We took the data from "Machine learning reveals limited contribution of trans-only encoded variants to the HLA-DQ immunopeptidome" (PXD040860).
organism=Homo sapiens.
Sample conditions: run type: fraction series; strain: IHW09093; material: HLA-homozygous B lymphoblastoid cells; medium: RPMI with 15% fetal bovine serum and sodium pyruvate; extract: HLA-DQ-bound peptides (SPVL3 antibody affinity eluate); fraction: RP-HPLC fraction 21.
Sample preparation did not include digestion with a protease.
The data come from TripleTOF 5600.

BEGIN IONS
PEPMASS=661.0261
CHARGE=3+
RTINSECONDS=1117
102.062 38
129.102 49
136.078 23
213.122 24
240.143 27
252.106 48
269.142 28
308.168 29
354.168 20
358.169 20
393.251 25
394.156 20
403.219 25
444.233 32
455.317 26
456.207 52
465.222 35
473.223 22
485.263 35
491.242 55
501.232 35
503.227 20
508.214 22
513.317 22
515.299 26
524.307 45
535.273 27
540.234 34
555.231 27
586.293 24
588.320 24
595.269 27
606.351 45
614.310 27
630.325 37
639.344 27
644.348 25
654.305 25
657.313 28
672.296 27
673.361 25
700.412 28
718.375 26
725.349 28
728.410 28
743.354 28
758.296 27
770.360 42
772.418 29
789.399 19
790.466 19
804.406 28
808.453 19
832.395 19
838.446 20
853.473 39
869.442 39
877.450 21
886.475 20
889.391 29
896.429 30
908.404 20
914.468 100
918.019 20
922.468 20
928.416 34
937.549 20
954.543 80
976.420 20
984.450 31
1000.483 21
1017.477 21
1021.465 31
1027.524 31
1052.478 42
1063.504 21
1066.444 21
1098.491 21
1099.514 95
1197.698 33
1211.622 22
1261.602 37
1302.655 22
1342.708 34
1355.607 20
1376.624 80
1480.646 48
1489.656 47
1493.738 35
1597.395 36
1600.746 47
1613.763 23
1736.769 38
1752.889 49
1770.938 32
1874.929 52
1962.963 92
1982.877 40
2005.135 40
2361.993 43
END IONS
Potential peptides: {"KVEELEGEITTLNHKLQ": 0.90}
Modifications: none
Theoretical neutral mass: 1980.0528 Da
Explained intensity: 14%
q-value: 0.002
Source protein: Bone marrow stromal antigen 2 (BST2, Q10589)
Location: 112-128
Organism: Homo sapiens
Order taken from the database: K1-V2, E3-E6, G7-E8, T11-L12, N13-L16
Fragment annotation: {"y5": 639.344, "y7": 853.473, "y8": 954.543, "y15^2+": 877.450, "b6": 728.410, "b8": 914.468, "b9": 1027.524, "b12": 1342.708, "b16^2+": 918.019, "y14-17^2+": 804.406, "b8-18": 896.429, "b11-18": 1211.622}